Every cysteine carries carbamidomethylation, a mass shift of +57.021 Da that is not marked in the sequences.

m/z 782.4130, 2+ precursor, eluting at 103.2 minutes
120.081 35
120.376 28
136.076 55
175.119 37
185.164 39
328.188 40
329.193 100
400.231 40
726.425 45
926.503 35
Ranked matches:
1. VLDYFAEAAALAPGR (90%)
Formula: C72H110N18O21; Precursor mass error: +1.4 ppm; Bonds covered: 6 of 14; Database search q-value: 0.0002
Peak labels: 175.119 -> y_1, 329.193 -> y_3, 400.231 -> y_4, 726.425 -> y_8, 926.503 -> y_10, 328.188 -> b_3, 185.164 -> a_2, 120.081 -> immonium F, 136.076 -> immonium Y

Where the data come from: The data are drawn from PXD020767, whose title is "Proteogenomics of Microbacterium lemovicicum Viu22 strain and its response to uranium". Species sampled: Microbacterium sp. LEw-1055. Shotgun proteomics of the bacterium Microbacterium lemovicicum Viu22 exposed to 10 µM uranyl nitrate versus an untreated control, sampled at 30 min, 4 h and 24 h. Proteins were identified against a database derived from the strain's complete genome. Sample details: strain: Viu22. The proteins were cleaved with trypsin. Mass spectrometer: Q Exactive HF.